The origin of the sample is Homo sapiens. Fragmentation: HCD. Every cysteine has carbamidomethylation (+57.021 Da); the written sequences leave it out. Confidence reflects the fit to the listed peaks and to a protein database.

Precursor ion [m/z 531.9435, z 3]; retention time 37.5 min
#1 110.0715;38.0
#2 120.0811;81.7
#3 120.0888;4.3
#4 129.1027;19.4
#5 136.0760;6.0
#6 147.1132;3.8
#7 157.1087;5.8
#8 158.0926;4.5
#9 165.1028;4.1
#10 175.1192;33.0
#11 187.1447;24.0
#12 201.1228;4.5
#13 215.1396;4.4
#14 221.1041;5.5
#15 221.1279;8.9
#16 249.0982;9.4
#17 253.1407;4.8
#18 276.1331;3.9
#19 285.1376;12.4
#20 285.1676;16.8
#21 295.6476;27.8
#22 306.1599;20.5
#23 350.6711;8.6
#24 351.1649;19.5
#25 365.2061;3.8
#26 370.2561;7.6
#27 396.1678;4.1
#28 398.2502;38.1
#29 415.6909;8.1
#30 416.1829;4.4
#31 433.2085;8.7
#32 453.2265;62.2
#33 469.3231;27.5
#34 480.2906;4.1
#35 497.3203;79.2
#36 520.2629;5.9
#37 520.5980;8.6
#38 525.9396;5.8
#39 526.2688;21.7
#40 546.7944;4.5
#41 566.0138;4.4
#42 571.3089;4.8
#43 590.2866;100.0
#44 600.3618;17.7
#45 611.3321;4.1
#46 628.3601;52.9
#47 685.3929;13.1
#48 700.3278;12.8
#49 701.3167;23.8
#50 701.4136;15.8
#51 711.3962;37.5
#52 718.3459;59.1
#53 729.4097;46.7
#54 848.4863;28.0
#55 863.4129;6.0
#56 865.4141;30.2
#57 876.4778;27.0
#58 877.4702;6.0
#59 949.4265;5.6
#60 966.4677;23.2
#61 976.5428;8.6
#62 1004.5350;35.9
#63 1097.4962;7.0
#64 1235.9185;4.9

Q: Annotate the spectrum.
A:
110.0715: immonium H
120.0811: immonium F
157.1087: y1-H2O
158.0926: y1-NH3
175.1192: y1
276.1331: internal FQ
285.1676: b2
295.6476: y4 2+
306.1599: y2
351.1649: y5-NH3 2+
365.2061: b6 2+
370.2561: a3
398.2502: b3
433.2085: y6 2+
453.2265: y3
469.3231: a4
480.2906: b4-NH3
497.3203: b4
525.9396: parent-H2O 3+
526.2688: parent-NH3 3+
590.2866: y4
600.3618: a5
611.3321: b5-NH3
628.3601: b5
701.3167: y5-NH3
701.4136: a6
711.3962: b6-H2O
718.3459: y5
729.4097: b6
848.4863: a7
865.4141: y6
876.4778: b7
966.4677: y7
976.5428: a8
1004.5350: b8
1097.4962: y8

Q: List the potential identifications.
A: RQLVMTFQHFMR (confidence 99%)

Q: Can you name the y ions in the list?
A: y1, y2, y3, y4, y5, y6, y7 and y8.

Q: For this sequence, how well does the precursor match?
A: By calculation the m/z is 531.9429, which means an error of +1.2 ppm.

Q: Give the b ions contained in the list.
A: b2, b3, b4, b5, b6, b7 and b8.

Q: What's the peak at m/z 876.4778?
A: The peak at m/z 876.4778 is b7: the first 7 residues (RQLVMTF), charge 1+.